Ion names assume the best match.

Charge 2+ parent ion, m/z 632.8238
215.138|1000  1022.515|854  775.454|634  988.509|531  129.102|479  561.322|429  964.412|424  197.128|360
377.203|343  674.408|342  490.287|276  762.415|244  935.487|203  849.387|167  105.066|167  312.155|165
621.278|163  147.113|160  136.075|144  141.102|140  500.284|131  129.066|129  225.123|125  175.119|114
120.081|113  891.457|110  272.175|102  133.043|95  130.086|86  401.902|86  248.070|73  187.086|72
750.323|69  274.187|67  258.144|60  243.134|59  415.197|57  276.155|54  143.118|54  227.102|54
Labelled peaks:
129.102	y1-18
130.086	y1-17
133.043	immonium C(cam)
147.113	y1
215.138	a2
225.123	b2-18
243.134	b2
248.070	int(SC[+57.0215])
258.144	y2-18
276.155	y2
312.155	b3-18
377.203	y3
490.287	y4
561.322	y5
674.408	y6
775.454	y7
935.487	y8
1022.515	y9
Peptide call: EISC[+57.0215]TLALTEK [99%]
Modifications: carbamidomethylation on C4
Chemical formula: C53H93N13O20S
Theoretical neutral mass: 1263.6381 Da
Precursor error: -4.0 ppm
Matched intensity: 61%
Cleavages seen: 9 of 10
From protein: Tropomyosin-1 (A0A5K4FBW8)
Measured neutral mass: 1263.633 Da
Residues whose order the peaks leave open: E1-I2

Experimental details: Source organism: Schistosoma mansoni. Recorded for this sample: material: esophageal fragment of adult worm; time: adult, 45 days after mouse infection. Enzyme used for proteolysis: trypsin. Spectrometer: Q Exactive HF.